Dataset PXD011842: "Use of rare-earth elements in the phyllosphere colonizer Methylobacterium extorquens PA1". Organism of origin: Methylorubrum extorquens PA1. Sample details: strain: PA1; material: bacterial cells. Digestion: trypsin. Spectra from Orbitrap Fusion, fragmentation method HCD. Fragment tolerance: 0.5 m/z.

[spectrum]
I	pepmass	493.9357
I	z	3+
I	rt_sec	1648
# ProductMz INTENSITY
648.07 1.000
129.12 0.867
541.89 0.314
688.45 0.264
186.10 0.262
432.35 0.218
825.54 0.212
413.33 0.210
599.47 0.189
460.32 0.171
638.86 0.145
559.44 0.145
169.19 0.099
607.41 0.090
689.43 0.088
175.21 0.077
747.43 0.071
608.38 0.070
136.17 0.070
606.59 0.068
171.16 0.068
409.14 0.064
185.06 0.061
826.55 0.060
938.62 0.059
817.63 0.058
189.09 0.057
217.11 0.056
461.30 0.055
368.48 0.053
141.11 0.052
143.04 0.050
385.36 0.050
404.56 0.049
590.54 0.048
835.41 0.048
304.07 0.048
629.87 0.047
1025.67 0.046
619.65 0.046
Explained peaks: y(1) (175.21) | y(4) (460.32) | y(5) (559.44) | y(6) (688.45) | y(7) (825.54) | y(7)(2+) (413.33) | y(8) (938.62) | y(9) (1025.67) | y(10)(2+) (541.89) | y(11)(2+) (599.47) | y(12)(2+) (648.07) | y(12)(3+) (432.35) | b(2) (186.10) | y(11)-H2O(2+) (590.54) | y(12)-H2O(2+) (638.86) | b(2)-NH3 (169.19) | y(6) iso1 (689.43) | y(7) iso1 (826.55)
Best candidate: GKPDGSLHEVTALR, 99%
Modified residues: none; Molecular formula: C63H106N20O21; Theoretical neutral mass: 1478.7841 Da; Matched intensity: 63%; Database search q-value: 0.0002; Precursor neutral mass: 1478.785 Da